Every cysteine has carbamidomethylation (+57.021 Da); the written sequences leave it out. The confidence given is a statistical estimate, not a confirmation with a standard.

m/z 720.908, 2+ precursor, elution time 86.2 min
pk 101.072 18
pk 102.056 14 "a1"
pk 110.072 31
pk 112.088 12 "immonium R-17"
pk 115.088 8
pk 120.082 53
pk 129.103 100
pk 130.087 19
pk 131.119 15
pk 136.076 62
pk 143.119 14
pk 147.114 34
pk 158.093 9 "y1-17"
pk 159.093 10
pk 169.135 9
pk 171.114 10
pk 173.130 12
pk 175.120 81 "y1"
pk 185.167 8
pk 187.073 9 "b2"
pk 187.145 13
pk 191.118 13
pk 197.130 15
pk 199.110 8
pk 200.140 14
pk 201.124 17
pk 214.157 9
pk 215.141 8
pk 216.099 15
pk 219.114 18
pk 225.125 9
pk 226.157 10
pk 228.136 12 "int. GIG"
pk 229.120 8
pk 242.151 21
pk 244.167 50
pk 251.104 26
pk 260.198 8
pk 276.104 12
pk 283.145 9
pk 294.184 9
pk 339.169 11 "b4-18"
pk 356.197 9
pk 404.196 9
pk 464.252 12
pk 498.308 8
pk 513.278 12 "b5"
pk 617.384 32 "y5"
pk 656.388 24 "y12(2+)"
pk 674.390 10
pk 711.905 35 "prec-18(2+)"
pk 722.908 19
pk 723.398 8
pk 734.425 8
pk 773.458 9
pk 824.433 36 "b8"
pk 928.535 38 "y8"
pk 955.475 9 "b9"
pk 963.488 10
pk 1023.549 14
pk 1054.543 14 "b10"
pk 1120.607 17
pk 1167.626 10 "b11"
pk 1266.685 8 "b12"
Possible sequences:
- EGIGRPVDMVIVR	near certain
Modified residues: none
Formula: C62H109N19O18S
Matched intensity: 31%
Backbone bonds with an ion: 8 of 12
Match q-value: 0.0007
Protein match: homoisocitrate dehydrogenase (LYS12, Q5A9D9)
Observed mass: 1439.801 Da

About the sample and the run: Sample: Candida albicans. Experimental condition: material: isolated mitochondria; extract: FASP trypsin digest. Digestion protease: trypsin. Spectra from LTQ Orbitrap Elite, fragmentation method HCD.